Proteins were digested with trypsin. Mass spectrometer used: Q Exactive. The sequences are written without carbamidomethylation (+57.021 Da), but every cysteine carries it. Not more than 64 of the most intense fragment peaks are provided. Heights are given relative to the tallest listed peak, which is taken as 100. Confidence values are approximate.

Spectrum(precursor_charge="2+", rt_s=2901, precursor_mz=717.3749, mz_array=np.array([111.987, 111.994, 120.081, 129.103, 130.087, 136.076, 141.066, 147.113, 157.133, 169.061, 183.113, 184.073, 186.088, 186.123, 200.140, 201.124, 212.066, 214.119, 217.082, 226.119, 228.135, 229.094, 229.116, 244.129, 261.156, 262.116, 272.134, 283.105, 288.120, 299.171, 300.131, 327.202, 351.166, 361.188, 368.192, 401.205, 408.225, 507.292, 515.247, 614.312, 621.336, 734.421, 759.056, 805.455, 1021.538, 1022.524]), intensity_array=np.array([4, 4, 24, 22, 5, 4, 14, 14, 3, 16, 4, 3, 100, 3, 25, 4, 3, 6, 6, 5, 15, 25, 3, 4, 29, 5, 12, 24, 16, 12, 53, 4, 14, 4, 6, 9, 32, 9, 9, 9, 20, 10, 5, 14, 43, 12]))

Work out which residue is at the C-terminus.
K (lysine).

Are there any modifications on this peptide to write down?
None to report.

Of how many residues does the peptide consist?
Its length is 13 residues.

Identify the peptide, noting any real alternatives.
ANNISEAINVFNK, very high, 99%

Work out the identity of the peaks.
186.088 b2, 300.131 b3, 1021.538 y9, 408.225 y3, 261.156 y2, 229.094 int(NN), 200.140 int(NI-CO), 283.105 b3-NH3, 120.081 imm. F, 129.103 y1-H2O, 621.336 y5, 169.061 b2-NH3, 288.120 int(SEA), 228.135 int(NI), 805.455 y7, 147.113 y1, 299.171 int(AIN), 272.134 a3, 734.421 y6, 507.292 y4, 401.205 int(ISEA), 214.119 int(NV), 217.082 int(SE), 130.087 y1-NH3, 327.202 int(INV), 361.188 int(NVF), 244.129 y2-NH3, 183.113 int(IS-H2O), 201.124 int(IS), 186.123 int(NV-CO)

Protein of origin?
TPR protein (TPE_1900, S6A8T2, Treponema pedis), residues 58 to 70.